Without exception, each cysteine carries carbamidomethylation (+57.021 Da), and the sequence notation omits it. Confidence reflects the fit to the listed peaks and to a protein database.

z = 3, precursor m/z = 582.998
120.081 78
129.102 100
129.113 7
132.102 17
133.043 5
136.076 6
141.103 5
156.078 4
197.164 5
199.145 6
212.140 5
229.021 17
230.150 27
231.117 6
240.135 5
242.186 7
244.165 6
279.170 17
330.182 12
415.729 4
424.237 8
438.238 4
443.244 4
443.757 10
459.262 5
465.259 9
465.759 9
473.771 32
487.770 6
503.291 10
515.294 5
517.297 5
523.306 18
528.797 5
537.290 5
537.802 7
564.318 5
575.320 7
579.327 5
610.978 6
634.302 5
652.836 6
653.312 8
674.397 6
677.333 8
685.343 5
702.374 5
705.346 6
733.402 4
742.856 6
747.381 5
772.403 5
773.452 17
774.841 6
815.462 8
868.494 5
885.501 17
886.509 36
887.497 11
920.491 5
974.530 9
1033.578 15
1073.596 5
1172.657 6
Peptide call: KIDEKNFVVVMVTKP
Reliability: high, 90%
Not ruled out: none in contention
Elemental formula: C80H135N19O22S; Intensity explained: 24%; Bonds covered: 6 of 14; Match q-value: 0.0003; Protein: UV excision repair protein RAD23 homolog B (RAD23B, P54727); Measured neutral mass: 1745.972 Da; Stretches of unproven order: K1-I2, D3-F7, M11-T13, K14-P15
Explained peaks: 244.165 y2 +KP, 575.320 y5 +MVT, 674.397 y6 +V, 773.452 y7 +V, 242.186 b2 +KI, 438.238 b7²⁺, 974.530 b8 +V, 487.770 b8²⁺, 1073.596 b9 +V, 1172.657 b10 +V, 528.797 b9-NH3²⁺, 330.182 internal-VVM, 120.081 imm(F)

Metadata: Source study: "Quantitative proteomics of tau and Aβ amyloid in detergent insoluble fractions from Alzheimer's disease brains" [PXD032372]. Sample: Homo sapiens. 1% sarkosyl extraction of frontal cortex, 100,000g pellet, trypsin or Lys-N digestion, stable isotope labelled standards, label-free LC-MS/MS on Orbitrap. The sample: material: frontal cortex; clinical group: Alzheimer's disease. Digestion enzyme: Lys-N. Which instrument and fragmentation? Orbitrap Eclipse and HCD.